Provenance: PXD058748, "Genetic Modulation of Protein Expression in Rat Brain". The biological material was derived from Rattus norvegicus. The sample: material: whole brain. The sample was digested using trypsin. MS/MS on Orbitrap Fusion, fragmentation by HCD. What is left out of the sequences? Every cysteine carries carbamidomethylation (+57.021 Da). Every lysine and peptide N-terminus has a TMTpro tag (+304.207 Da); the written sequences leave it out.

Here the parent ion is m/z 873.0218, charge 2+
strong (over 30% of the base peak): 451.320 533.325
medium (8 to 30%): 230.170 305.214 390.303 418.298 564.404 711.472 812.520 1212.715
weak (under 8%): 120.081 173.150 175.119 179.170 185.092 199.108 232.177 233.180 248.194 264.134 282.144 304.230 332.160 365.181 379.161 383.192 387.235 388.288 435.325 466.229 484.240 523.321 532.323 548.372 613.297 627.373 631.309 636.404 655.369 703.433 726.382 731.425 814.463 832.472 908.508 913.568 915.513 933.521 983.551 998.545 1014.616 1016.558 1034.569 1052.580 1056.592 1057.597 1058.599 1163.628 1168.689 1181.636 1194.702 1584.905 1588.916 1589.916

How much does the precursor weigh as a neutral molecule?
A neutral mass of 1744.029 Da follows from (m/z − 1.00728) × 2.

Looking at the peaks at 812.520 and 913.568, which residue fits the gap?
Here the gap is 101.048, a match for threonine (T) with its residue mass of 101.048.

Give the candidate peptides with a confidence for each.
LDPTTTTFLK
Confidence: 99%

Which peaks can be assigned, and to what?
120.081 (immonium F), 199.108 (internal PT), 305.214 (intact tag), 390.303 (a1), 418.298 (b1), 451.320 (y1), 533.325 (b2), 564.404 (y2), 655.369 (y9-H2O^2), 703.433 (a4), 711.472 (y3), 731.425 (b4), 812.520 (y4), 814.463 (b5-H2O), 832.472 (b5), 913.568 (y5), 915.513 (b6-H2O), 933.521 (b6), 1014.616 (y6), 1016.558 (b7-H2O), 1034.569 (b7), 1163.628 (b8-H2O), 1181.636 (b8), 1194.702 (y8-H2O), 1212.715 (y8)

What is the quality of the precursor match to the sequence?
Referenced to the computed m/z of 873.0207, the error is +1.3 ppm.

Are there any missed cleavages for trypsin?
The peptide contains none.